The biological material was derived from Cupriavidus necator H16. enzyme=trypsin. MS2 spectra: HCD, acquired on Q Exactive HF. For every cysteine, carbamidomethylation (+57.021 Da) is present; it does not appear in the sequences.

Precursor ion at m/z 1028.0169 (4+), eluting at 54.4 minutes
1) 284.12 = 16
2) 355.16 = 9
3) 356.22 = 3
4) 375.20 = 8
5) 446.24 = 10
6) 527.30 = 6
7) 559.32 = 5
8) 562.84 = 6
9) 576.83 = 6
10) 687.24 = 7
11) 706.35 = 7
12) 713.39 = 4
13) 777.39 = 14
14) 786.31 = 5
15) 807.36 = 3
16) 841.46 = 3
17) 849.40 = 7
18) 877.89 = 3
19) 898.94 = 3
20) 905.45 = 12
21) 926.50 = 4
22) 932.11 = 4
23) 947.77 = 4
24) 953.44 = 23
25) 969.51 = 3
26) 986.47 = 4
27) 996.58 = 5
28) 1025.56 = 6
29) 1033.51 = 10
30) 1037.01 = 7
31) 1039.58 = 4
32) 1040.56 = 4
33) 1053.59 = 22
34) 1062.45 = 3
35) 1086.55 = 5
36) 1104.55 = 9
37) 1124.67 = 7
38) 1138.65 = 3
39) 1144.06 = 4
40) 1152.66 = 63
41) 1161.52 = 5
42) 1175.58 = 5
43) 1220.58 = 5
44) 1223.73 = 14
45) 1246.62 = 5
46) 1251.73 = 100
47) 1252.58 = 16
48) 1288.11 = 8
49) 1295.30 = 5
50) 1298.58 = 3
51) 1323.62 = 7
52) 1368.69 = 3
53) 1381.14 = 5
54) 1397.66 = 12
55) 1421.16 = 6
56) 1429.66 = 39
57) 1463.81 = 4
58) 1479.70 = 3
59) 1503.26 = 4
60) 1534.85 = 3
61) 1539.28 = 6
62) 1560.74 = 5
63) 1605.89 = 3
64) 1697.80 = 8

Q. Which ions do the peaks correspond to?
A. 375.20: y3 +AER; 446.24: y4 +A; 559.32: y5 +I; 706.35: y6 +M[+15.9949]; 777.39: y7 +A; 905.45: y8 +Q; 1033.51: y9 +Q; 1104.55: y10 +A; 1175.58: y11 +A; 1246.62: y12 +A; 1560.74: y15 +QGE; 1697.80: y16 +H; 849.40: y16++; 898.94: y17++ +V; 1037.01: y19++ +YL; 1086.55: y20++ +V; 1144.06: y21++ +D; 1252.58: y23++ +GC; 1288.11: y24++ +A; 1323.62: y25++ +A; 1381.14: y26++ +D; 1429.66: y27++ +P; 953.44: y27+++; 986.47: y28+++ +V; 356.22: b3 +IIE; 996.58: b8; 1053.59: b9 +G; 527.30: b9++; 1152.66: b10 +V; 576.83: b10++; 1251.73: b11 +V; 1463.81: b13 +PD; 1534.85: b14 +A; 1605.89: b15 +A; 1503.26: b28++; 713.39: y7-CH4SO; 969.51: y9-CH4SO; 1368.69: y14-CH4SO; 1220.58: y23-CH4SO++; 1397.66: y27-CH4SO++; 1421.16: y27-NH3++; 1124.67: a10; 1223.73: a11; 284.12: int(PDA); 355.16: int(PDAA)

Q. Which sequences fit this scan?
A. IIELIREEGVVPDAAGCDVYLVHQGEAAAQQAM[+15.9949]IAAER
Conf.: 0.99

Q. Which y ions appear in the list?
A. y3, y4, y5, y6, y7, y8, y9, y10, y11, y12, y15, y16, y17, y19, y20, y21, y23, y24, y25, y26, y27 and y28.